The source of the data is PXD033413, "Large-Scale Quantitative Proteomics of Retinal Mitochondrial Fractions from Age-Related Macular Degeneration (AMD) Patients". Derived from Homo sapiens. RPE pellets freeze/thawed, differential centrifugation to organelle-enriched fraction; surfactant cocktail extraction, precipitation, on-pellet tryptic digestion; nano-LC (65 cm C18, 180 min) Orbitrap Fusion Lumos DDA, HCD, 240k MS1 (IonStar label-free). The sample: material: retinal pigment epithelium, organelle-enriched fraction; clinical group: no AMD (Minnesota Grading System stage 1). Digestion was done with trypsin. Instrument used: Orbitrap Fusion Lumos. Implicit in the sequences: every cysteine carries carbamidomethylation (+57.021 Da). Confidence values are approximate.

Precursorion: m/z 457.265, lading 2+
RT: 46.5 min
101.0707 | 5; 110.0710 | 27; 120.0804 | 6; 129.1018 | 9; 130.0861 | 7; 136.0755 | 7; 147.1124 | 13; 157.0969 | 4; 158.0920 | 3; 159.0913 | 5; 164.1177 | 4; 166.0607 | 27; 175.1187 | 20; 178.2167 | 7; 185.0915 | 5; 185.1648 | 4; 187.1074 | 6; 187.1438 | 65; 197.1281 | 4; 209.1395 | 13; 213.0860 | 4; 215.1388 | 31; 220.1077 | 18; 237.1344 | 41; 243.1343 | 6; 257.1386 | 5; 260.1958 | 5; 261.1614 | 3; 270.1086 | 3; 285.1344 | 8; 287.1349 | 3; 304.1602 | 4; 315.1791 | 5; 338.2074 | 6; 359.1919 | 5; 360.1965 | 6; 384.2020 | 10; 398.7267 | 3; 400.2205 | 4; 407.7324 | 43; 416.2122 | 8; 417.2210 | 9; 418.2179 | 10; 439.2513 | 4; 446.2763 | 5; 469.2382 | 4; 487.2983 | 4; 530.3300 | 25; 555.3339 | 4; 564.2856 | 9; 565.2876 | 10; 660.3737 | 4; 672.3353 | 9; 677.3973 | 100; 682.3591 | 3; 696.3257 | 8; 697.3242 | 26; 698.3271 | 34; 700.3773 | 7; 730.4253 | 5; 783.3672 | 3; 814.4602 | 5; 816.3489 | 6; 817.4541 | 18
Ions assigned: y1 (175.12); y2 (304.16); y4 (530.33); y5 (677.40); y6 (814.46); y6^2 (407.73); b2 (237.13); b3 (384.20); y1-NH3 (158.09); y2-NH3 (287.13); y3-NH3 (400.22); y5-NH3 (660.37); y6-H2O^2 (398.73); a2 (209.14); internal LE-CO (215.14); internal LE (243.13); internal HF-CO (257.14); internal FL (261.16); internal HF (285.13); imm(H) (110.07); imm(F) (120.08)
Top hit: VHFLLER [0.99]
Mods: none; Formula: C43H68N12O10; Matched intensity: 47%; Backbone bonds with an ion: 5 of 6; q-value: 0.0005; Organism: Homo sapiens; Precursor neutral mass: 912.515 Da; Order not shown by the fragments: none